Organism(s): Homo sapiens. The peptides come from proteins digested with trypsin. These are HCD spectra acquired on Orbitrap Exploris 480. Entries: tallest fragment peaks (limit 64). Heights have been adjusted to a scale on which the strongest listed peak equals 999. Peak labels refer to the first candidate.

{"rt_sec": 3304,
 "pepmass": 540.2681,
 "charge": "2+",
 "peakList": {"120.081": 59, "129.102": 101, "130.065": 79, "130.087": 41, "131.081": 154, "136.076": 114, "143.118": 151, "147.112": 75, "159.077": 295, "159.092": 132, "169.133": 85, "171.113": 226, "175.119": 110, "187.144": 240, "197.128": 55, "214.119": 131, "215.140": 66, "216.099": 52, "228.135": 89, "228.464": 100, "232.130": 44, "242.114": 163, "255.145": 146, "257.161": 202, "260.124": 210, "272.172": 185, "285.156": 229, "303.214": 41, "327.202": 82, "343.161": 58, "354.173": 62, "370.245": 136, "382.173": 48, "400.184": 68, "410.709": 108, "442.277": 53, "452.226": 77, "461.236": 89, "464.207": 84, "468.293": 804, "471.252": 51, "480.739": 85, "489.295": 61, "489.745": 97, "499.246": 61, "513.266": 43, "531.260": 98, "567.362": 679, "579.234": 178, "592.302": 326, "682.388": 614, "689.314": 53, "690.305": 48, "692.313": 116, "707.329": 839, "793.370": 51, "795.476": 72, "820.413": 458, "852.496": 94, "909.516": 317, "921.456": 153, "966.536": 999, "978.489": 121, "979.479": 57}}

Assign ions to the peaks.
129.102,y1-H2O+
130.087,y1-NH3+
131.081,a2+
147.112,y1+
159.077,b2+
159.092,W immonium
232.130,a3+
242.114,b3-H2O+
260.124,b3+
303.214,y2+
354.173,y5++
410.709,y6++
452.226,y7-H2O++
461.236,y7++
480.739,y8-H2O++
489.295,y3+
489.745,y8++
531.260,parent-H2O++
592.302,y4+
689.314,y5-H2O+
690.305,y5-NH3+
707.329,y5+
820.413,y6+
921.456,y7+
978.489,y8+

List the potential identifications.
1) TGTLDCWRK (confidence 99%)

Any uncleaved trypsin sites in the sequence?
No cut occurred after R8, so the count is 1.

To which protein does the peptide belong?
ADP/ATP translocase 2 (SLC25A5, P05141), residues 252 to 260.

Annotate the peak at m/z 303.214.
Peak at m/z 303.214, assigned y2+: the last 2 residues (RK), charge 1+.

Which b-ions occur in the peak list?
b2 and b3.